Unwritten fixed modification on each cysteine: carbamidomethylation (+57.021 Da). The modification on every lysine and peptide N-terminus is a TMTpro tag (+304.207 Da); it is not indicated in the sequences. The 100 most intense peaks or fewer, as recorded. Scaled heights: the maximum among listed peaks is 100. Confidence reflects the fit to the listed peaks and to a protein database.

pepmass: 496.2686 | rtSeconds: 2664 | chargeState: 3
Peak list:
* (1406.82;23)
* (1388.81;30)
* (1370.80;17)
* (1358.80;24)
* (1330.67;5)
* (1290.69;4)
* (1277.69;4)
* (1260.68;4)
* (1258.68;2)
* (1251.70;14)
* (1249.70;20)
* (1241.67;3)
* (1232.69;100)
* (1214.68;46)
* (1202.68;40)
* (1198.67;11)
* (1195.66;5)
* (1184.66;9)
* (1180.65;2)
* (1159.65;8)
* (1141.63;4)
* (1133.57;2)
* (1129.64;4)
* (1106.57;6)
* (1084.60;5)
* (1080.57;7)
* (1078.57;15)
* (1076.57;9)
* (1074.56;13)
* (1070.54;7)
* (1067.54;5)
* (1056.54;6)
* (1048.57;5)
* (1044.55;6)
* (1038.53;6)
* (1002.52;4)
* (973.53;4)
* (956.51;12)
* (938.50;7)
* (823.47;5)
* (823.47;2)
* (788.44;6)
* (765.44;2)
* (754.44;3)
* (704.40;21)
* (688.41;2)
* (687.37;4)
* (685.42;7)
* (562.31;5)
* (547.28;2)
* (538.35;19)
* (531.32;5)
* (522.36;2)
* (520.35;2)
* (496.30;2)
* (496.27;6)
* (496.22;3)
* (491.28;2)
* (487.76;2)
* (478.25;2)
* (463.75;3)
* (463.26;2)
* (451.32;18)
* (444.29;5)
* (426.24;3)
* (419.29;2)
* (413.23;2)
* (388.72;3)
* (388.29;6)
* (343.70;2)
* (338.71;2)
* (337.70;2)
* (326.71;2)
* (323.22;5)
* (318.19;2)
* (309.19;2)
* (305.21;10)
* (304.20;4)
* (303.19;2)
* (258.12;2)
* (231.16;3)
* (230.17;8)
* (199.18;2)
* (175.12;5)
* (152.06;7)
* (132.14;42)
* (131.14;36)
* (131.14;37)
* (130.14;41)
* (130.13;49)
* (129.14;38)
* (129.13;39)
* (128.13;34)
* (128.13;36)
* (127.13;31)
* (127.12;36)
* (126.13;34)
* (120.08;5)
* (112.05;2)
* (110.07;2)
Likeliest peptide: RSSS[Phospho]FSK
Estimated confidence: 55%
Alternatives: RSS[Phospho]SFSK, 35%
The peaks do not settle the modification site.
Measured neutral mass: 1485.784 Da
Peak labels, taking the likeliest candidate: reporter ion = 130.13 | reporter ion = 132.14 | reporter ion = 130.14 | reporter ion = 129.13 | reporter ion = 129.14 | reporter ion = 131.14 | reporter ion = 128.13 | reporter ion = 131.14 | reporter ion = 127.12 | reporter ion = 126.13 | reporter ion = 128.13 | reporter ion = 127.13 | b4-H3PO4 = 704.40 | y2 = 538.35 | y1 = 451.32 | whole tag = 305.21 | b6-H3PO4 = 938.50 | y3 = 685.42 | precursor^3 = 496.27 | Imm-F = 120.08 | b2-NH3 = 531.32 | b5-H3PO4^2 = 426.24 | y4-H3PO4 = 754.44 | b1^2 = 231.16 | b3^2 = 318.19 | b3-H2O^2 = 309.19 | a2 = 520.35

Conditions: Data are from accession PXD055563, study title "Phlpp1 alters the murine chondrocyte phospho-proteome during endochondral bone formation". The biological material was derived from Mus musculus. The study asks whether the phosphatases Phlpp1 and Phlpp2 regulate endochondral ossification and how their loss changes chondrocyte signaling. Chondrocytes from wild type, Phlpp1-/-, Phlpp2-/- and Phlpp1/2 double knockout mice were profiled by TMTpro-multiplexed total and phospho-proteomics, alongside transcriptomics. Peptides were generated by digestion with trypsin. Analysis was carried out on Orbitrap Fusion Lumos.